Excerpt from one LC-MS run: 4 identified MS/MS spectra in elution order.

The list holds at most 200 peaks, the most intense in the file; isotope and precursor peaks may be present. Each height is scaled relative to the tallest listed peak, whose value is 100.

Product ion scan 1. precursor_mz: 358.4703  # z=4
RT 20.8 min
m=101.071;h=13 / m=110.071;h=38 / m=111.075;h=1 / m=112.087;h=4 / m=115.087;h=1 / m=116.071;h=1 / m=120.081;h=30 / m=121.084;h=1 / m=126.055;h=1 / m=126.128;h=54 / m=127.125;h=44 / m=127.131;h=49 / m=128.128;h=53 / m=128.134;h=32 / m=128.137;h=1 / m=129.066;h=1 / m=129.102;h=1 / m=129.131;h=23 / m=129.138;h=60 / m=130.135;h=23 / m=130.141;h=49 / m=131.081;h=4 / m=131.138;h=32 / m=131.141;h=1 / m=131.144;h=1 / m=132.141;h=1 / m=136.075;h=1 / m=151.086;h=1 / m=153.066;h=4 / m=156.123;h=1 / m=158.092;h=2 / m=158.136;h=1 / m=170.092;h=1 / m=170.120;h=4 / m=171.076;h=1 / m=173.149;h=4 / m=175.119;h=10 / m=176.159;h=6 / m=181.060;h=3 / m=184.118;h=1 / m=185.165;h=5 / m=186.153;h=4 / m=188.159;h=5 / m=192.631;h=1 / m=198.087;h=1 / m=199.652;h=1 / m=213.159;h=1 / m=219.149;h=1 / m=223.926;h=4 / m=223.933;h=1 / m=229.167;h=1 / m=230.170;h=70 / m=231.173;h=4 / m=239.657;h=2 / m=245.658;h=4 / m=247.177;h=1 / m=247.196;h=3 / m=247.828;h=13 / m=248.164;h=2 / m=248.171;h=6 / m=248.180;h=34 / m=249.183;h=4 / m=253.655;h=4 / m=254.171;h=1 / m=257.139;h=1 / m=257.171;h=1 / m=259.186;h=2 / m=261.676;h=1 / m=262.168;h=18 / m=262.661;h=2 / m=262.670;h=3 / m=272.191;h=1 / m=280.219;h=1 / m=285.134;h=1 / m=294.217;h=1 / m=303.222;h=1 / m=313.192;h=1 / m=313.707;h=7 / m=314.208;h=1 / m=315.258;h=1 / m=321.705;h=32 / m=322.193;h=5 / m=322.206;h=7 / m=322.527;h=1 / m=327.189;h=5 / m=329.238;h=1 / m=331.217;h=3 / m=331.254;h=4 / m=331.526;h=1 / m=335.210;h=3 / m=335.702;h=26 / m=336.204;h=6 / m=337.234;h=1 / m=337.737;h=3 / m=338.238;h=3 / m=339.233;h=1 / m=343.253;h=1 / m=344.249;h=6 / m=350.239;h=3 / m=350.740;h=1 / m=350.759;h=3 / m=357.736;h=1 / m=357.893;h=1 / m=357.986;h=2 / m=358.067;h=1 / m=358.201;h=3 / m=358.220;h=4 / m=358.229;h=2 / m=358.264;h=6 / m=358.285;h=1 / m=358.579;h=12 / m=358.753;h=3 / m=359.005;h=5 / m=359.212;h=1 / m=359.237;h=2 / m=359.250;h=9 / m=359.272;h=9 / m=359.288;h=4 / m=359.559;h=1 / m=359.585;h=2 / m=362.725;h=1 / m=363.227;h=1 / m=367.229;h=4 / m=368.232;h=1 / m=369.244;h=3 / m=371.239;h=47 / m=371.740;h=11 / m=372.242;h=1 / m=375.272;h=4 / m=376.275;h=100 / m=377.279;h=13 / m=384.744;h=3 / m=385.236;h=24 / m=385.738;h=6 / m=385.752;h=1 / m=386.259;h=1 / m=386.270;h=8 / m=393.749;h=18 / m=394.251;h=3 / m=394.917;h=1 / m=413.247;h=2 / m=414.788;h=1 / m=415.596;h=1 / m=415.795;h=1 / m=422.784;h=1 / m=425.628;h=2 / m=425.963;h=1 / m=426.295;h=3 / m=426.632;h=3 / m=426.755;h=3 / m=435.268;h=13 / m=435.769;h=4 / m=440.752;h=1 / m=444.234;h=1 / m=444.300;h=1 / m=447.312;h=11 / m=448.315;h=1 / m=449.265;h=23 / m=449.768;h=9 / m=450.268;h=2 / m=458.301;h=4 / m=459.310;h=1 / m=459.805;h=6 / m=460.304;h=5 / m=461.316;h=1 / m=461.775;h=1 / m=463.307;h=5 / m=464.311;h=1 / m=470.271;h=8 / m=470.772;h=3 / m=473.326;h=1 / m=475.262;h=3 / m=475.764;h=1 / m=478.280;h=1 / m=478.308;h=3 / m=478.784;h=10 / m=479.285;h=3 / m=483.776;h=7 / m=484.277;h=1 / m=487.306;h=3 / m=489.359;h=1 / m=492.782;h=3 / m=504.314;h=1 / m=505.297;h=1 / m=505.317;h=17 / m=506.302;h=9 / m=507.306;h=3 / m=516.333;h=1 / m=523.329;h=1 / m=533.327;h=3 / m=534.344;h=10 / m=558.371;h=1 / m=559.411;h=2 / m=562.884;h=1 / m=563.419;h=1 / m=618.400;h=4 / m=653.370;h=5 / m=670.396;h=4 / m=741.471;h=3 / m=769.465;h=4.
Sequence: (tmt)-RHFVQSAK(tmt)
Estimated confidence: 99%
Residues the ladder does not order: none
Fragment annotation:
y(1) 376.275
y(2) 447.312
y(3) 534.344
b(1) 386.270
b(2) 523.329
b(2)^2 262.168
b(3) 670.396
b(3)^2 335.702
b(4) 769.465
b(4)^2 385.236
b(5)^2 449.265
b(6)^2 492.782
y(1)-18 358.264
y(3)-18 516.333
b(2)-18 505.317
b(2)-17 506.302
b(2)-17^2 253.655
b(3)-17 653.370
b(3)-17^2 327.189
b(5)-17^2 440.752
b(6)-18^2 483.776
a(4) 741.471
int HF-28 257.139
int HF 285.134
Q immonium 101.071
H immonium 110.071
R-17 immonium 112.087
F immonium 120.081
whole tag 230.170
reporter 126.128
reporter 127.125
reporter 127.131
reporter 128.128
reporter 128.134
reporter 128.137
reporter 129.131
reporter 129.138
reporter 130.135
reporter 130.141
reporter 131.138
reporter 131.141
reporter 131.144
H immonium M+1 111.075
F immonium M+1 121.084
reporter M+1 132.141
whole tag M+1 231.173
b(2)^2 M+1 262.670
b(3)^2 M+1 336.204
y(1) M+1 377.279
b(4)^2 M+1 385.738
y(2) M+1 448.315
b(5)^2 M+1 449.768
b(5)^2 M+2 450.268
b(6)-18^2 M+1 484.277
b(2)-17 M+1 507.306

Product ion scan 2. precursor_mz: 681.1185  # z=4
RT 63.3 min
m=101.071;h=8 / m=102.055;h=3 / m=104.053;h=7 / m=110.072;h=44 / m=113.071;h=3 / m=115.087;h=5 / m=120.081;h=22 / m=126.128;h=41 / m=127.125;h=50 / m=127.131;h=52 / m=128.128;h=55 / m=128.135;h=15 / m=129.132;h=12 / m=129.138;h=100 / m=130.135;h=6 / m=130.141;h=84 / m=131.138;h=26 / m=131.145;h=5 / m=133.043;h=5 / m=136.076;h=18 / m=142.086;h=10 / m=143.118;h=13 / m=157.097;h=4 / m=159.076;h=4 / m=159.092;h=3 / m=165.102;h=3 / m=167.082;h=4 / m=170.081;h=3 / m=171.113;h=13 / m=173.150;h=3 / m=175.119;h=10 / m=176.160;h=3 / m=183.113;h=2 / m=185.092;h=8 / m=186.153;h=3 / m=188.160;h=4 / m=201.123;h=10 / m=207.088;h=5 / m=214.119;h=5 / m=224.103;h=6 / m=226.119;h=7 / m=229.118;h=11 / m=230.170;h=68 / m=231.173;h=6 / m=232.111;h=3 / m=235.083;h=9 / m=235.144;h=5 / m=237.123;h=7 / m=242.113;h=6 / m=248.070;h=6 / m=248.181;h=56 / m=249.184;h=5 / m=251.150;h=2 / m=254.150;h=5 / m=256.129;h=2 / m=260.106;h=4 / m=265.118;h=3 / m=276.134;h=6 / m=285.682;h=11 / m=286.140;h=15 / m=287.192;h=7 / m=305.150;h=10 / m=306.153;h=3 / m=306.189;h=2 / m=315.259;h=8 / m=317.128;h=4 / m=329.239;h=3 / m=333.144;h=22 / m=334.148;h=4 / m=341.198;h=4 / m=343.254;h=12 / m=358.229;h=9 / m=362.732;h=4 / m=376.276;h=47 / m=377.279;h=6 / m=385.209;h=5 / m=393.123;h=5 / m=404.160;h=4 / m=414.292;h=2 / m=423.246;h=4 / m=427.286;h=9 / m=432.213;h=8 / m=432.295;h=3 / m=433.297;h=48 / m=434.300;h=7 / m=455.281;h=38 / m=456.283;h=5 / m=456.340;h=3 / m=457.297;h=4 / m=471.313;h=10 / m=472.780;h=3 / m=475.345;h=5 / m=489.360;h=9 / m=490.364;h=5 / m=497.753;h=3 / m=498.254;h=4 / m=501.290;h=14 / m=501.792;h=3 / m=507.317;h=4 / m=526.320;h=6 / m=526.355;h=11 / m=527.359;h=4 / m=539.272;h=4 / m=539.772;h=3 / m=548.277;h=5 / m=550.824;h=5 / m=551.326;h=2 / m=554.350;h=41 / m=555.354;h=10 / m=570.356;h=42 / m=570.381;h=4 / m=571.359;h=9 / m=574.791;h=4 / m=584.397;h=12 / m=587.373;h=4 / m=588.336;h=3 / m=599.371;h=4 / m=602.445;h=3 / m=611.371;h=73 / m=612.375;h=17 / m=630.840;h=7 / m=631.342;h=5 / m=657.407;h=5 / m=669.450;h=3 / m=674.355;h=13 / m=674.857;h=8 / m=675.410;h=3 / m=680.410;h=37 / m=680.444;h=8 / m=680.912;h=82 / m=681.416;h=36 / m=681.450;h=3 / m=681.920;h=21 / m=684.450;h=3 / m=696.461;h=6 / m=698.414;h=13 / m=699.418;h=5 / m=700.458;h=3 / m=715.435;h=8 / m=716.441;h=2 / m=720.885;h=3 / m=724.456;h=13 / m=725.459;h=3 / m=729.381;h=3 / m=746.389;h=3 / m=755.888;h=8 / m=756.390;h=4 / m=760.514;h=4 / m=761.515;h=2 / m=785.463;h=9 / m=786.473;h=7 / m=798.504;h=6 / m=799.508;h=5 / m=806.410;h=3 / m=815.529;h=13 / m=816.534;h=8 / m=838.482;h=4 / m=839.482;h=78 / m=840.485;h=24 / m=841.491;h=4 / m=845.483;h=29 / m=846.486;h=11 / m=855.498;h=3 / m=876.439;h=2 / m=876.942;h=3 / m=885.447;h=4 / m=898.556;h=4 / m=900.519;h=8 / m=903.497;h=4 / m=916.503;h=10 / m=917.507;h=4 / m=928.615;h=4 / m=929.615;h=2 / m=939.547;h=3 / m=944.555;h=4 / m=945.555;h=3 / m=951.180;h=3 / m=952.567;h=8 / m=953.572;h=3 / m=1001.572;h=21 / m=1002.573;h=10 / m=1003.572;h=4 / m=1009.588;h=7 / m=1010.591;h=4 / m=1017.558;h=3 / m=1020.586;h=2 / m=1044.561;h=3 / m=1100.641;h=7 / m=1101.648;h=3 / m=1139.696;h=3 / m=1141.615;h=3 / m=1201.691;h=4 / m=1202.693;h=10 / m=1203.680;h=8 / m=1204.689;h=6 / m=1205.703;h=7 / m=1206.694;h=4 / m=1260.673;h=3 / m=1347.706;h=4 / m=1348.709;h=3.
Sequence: (tmt)-GPAVGIDLGTTYSC(cam)VGVFQHGK(tmt)
Estimated confidence: 99%
Residues the ladder does not order: P2-A3
Fragment annotation:
y(1) 376.276
y(2) 433.297
y(3) 570.356
y(3)^2 285.682
y(4) 698.414
y(5) 845.483
y(5)^2 423.246
y(6) 944.555
y(6)^2 472.780
y(7) 1001.572
y(7)^2 501.290
y(8) 1100.641
y(8)^2 550.824
y(9) 1260.673
y(9)^2 630.840
y(10) 1347.706
y(10)^2 674.355
y(11)^2 755.888
y(12)^2 806.410
y(14)^2 885.447
b(1) 287.192
b(3) 455.281
b(4) 554.350
b(5) 611.371
b(6) 724.456
b(7) 839.482
b(8) 952.567
b(9) 1009.588
y(4)-17^2 341.198
y(14)-18^2 876.439
a(3) 427.286
a(4) 526.355
a(6) 696.461
int AV-28 143.118
int VG 157.097
int GT 159.076
int AV 171.113
int ID-28 201.123
int ID 229.118
int C(cam)V-28 232.111
int TY-28 237.123
int SC(cam) 248.070
int C(cam)V 260.106
int TY 265.118
int FQ 276.134
int GID 286.140
int C(cam)VG 317.128
int VGID 385.209
int SC(cam)VG 404.160
Q immonium 101.071
H immonium 110.072
F immonium 120.081
C(cam) immonium 133.043
Y immonium 136.076
whole tag 230.170
reporter 126.128
reporter 127.125
reporter 127.131
reporter 128.128
reporter 128.135
reporter 129.132
reporter 129.138
reporter 130.135
reporter 130.141
reporter 131.138
reporter 131.145
whole tag M+1 231.173
y(1) M+1 377.279
y(2) M+1 434.300
b(3) M+1 456.283
y(7)^2 M+1 501.792
a(4) M+1 527.359
y(8)^2 M+1 551.326
b(4) M+1 555.354
y(3) M+1 571.359
b(5) M+1 612.375
y(9)^2 M+1 631.342
y(10)^2 M+1 674.857
y(4) M+1 699.418
b(6) M+1 725.459
y(11)^2 M+1 756.390
b(7) M+1 840.485
b(7) M+2 841.491
y(5) M+1 846.486
y(14)-18^2 M+1 876.942
y(6) M+1 945.555
b(8) M+1 953.572
y(7) M+1 1002.573
y(7) M+2 1003.572
b(9) M+1 1010.591
y(8) M+1 1101.648
y(10) M+1 1348.709

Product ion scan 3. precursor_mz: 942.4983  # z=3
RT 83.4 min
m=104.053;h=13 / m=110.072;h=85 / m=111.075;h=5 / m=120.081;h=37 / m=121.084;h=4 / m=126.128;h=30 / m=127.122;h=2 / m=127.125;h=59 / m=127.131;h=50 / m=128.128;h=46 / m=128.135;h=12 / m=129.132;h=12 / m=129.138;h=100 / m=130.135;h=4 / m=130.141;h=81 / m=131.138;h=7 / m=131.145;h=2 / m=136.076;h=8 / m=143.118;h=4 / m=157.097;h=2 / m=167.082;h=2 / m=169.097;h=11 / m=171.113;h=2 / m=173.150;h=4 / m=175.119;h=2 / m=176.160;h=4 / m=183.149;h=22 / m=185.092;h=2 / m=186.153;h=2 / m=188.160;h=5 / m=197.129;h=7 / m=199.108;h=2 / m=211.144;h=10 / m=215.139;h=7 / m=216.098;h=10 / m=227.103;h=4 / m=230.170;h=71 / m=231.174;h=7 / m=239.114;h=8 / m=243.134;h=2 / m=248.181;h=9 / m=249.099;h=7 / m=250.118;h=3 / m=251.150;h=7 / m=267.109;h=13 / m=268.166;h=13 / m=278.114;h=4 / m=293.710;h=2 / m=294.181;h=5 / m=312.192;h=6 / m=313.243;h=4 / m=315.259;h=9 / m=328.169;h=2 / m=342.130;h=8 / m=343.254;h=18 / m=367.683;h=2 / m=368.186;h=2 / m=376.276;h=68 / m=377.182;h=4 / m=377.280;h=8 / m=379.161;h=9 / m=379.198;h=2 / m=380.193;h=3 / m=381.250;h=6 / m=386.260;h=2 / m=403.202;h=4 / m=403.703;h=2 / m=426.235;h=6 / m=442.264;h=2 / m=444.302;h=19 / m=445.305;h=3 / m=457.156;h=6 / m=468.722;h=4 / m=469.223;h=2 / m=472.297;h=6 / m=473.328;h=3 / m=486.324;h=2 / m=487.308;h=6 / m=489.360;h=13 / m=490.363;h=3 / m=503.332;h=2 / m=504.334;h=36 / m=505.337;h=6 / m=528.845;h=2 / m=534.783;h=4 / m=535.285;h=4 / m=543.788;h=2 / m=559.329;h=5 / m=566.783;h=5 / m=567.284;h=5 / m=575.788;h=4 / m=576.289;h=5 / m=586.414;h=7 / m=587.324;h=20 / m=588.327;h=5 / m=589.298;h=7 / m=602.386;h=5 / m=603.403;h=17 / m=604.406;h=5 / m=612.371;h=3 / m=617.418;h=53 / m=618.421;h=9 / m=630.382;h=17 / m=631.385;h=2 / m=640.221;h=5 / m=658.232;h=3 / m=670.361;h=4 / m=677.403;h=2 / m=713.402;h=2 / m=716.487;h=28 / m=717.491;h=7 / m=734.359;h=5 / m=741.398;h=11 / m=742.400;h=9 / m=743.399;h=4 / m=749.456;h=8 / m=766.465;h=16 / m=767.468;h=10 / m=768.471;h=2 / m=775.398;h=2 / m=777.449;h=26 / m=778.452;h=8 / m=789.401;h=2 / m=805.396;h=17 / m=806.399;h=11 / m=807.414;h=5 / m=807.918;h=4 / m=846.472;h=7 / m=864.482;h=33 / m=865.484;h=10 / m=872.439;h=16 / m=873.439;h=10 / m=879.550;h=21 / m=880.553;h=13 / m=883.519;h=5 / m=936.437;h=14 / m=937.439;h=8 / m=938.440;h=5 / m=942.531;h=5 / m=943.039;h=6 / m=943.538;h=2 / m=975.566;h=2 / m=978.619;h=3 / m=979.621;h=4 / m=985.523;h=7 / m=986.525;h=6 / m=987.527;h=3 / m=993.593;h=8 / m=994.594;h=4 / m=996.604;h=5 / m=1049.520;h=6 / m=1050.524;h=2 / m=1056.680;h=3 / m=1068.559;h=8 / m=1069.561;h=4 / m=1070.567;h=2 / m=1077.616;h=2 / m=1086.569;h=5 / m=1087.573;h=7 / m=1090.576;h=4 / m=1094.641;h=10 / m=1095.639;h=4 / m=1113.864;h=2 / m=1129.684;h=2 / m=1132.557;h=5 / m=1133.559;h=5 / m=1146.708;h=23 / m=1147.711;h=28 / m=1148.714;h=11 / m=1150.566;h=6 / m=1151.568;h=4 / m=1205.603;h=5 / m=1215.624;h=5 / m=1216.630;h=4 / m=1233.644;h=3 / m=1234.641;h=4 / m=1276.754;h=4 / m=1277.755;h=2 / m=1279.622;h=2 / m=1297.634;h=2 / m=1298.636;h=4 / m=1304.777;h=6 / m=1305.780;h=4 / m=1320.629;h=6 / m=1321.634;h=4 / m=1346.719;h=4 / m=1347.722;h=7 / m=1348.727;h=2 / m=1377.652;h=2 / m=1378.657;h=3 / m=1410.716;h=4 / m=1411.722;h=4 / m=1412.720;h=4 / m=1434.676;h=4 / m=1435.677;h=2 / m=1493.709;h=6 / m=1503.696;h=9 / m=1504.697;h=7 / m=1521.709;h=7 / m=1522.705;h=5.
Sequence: (tmt)-LTWFSPEDDGGSPITNYVIQK(tmt)
Estimated confidence: 99%
Residues the ladder does not order: P6-E7, P13-I14
Fragment annotation:
y(1) 376.276
y(2) 504.334
y(3) 617.418
y(4) 716.487
y(5) 879.550
y(6) 993.593
y(7) 1094.641
y(9) 1304.777
b(1) 343.254
b(2) 444.302
b(3) 630.382
b(4) 777.449
b(5) 864.482
b(7) 1090.576
b(8) 1205.603
b(9) 1320.629
b(10) 1377.652
b(11) 1434.676
b(12) 1521.709
y(2)-18 486.324
y(2)-17 487.308
y(7)-17 1077.616
b(3)-18 612.371
b(5)-18 846.472
b(12)-18 1503.696
a(1) 315.259
a(3) 602.386
a(4) 749.456
a(12) 1493.709
int PIT-18 294.181
int PIT 312.192
int PED 342.130
int NYV 377.182
int TNY 379.161
int PITN 426.235
int PEDD 457.156
int PITNY 589.298
F immonium 120.081
Y immonium 136.076
whole tag 230.170
reporter 126.128
reporter 127.122
reporter 127.125
reporter 127.131
reporter 128.128
reporter 128.135
reporter 129.132
reporter 129.138
reporter 130.135
reporter 130.141
reporter 131.138
reporter 131.145
F immonium M+1 121.084
whole tag M+1 231.174
y(1) M+1 377.280
b(2) M+1 445.305
y(2) M+1 505.337
y(3) M+1 618.421
b(3) M+1 631.385
y(4) M+1 717.491
b(4) M+1 778.452
b(5) M+1 865.484
y(5) M+1 880.553
y(6) M+1 994.594
y(7) M+1 1095.639
y(9) M+1 1305.780
b(9) M+1 1321.634
b(10) M+1 1378.657
b(11) M+1 1435.677
b(12)-18 M+1 1504.697
b(12) M+1 1522.705
Probably mixed in: (tmt)-IEDM(ox)AMLTFLHEPAVLYNLK(tmt), 3+, precursor 941.51. Ions: b(2) 472.297, y(2) 489.360, b(3) 587.324, y(3) 603.403, b(4) 734.359, y(4) 766.465, b(5) 805.396, b(6) 936.437, y(6) 978.619, b(7) 1049.520, y(8) 1146.708, b(8) 1150.566, b(9) 1297.634, b(10) 1410.716

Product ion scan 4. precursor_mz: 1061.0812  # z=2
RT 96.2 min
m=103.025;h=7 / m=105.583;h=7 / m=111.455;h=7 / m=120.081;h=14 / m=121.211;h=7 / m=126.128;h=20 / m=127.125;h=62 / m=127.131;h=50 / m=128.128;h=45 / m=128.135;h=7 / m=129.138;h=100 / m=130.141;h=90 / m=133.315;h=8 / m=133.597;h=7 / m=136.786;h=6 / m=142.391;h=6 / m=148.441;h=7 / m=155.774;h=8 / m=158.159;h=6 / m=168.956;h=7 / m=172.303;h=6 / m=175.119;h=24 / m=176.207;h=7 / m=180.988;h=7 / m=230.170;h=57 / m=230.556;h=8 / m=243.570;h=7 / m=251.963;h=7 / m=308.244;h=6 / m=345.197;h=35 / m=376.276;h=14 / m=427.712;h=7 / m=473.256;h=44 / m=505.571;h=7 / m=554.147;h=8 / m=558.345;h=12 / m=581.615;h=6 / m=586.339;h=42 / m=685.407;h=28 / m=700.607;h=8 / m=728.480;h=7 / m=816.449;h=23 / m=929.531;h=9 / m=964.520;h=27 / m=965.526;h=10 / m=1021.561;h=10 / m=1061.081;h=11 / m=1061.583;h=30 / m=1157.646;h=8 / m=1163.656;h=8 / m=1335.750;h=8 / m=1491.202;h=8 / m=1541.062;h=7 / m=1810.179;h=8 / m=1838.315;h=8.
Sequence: (tmt)-DQLVMLLDQINSTFVR
Estimated confidence: 99%
Residues the ladder does not order: L7-D8, Q9-V15
Fragment annotation:
y(1) 175.119
y(8) 964.520
b(1) 345.197
b(2) 473.256
b(3) 586.339
b(4) 685.407
b(5) 816.449
b(6) 929.531
b(8) 1157.646
a(3) 558.345
parent^2 1061.081
F immonium 120.081
whole tag 230.170
reporter 126.128
reporter 127.125
reporter 127.131
reporter 128.128
reporter 128.135
reporter 129.138
reporter 130.141
y(8) M+1 965.526

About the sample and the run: Sampled organism(s): Mus musculus. For digestion, trypsin was used. Instrument and fragmentation method: Q Exactive, HCD.